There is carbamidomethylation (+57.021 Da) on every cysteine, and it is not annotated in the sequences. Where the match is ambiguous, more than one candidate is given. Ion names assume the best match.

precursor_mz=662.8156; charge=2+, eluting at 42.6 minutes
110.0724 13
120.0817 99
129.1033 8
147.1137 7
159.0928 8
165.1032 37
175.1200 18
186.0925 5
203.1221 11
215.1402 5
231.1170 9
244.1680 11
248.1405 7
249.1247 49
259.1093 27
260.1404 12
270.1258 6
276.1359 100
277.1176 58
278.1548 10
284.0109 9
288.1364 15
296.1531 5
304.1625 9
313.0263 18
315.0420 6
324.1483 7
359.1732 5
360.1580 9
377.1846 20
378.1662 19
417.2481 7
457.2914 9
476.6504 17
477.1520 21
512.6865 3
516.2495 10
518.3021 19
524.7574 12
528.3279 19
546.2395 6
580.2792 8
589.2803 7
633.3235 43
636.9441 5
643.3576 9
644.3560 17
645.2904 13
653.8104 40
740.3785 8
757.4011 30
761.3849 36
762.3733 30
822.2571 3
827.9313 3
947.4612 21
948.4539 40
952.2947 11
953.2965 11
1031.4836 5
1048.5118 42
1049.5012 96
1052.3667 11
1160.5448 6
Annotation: 175.1200: y1+ +R; 304.1625: y2+ +E; 417.2481: y3+ +L; 518.3021: y4+ +T; 633.3235: y5+ +D; 762.3733: y6+ +Q[+0.9840]; 948.4539: y7+ +W; 1049.5012: y8+ +T; 589.2803: y9++ +Q; 276.1359: b2+ +FQ; 377.1846: b3+ +T; 1031.4836: y8-H2O+; 516.2495: y8-H2O++; 580.2792: y9-H2O++; 259.1093: b2-NH3+; 359.1732: b3-H2O+; 360.1580: b3-NH3+; 546.2395: b4-NH3+; 248.1405: a2+; 653.8104: prec-H2O++; 215.1402: TL internal; 260.1404: TW-CO internal; 270.1258: TW-H2O internal; 288.1364: TW internal; 120.0817: immonium F; 159.0928: immonium W
Suggested sequence: FQTWQ[+0.9840]DTLER (confidence 0.85); else FQ[+0.9840]TWQDTLER (confidence 0.15)
Too few site-determining ions to place the modification firmly.
PTMs: deamidation on Q5
Formula: C59H85N15O20
Monoisotopic mass: 1323.6095 Da
Intensity explained: 53%
Bonds covered: 9 of 9
Source protein: A-type voltage-gated potassium channel KCND2 (KCND2, Q9NZV8)
Measured neutral mass: 1323.617 Da

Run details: Species sampled: Homo sapiens. Peptides were generated by digestion with trypsin. MS/MS fragmentation: HCD.